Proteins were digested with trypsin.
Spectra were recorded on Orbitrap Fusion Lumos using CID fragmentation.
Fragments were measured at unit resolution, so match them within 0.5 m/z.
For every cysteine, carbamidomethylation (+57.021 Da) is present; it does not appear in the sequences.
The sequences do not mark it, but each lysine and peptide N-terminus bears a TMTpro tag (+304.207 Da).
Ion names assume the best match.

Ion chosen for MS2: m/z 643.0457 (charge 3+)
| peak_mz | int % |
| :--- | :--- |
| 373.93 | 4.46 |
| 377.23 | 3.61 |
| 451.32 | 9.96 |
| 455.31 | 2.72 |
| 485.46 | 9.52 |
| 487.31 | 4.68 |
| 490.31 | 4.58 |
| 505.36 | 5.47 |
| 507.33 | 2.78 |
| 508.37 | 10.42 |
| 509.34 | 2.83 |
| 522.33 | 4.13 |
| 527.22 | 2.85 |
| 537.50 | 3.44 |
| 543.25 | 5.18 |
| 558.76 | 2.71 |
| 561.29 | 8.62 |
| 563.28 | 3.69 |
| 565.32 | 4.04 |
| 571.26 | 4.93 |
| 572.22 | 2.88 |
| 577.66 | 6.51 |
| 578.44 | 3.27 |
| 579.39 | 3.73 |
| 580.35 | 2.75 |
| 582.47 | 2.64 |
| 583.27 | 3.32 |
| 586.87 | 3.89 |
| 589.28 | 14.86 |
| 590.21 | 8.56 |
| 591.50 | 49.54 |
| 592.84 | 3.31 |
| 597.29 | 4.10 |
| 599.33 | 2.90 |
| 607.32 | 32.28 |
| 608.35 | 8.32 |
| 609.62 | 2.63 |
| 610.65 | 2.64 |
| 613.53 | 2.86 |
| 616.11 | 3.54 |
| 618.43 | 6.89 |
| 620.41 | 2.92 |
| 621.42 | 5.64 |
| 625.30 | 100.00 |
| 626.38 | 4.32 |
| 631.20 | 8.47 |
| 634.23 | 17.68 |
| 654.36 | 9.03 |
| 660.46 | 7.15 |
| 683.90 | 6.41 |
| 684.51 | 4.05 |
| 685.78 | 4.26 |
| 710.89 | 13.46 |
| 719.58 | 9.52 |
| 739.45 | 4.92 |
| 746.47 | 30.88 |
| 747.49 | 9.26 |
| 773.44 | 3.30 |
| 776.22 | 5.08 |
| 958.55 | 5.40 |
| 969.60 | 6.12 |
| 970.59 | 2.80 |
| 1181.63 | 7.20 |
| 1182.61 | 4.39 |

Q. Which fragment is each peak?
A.
ion	m/z
y3	377.23
y9²⁺	485.46
b2-H2O	487.31
y4	490.31
b2	505.36
y5	561.29
y11²⁺	591.50
b3	618.43
b9-H2O²⁺	625.30
b9²⁺	634.23
y6	660.46
b10²⁺	683.90
b11-H2O²⁺ or b11-NH3²⁺	710.89
b11²⁺	719.58
b4	746.47
b4 M+1	747.49
y7	773.44
b6	958.55
y9	969.60
y9 M+1	970.59
y11	1181.63
y11 M+1	1182.61

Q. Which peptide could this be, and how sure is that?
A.
  LSLQPDPVLVALDSR (prob. 0.99)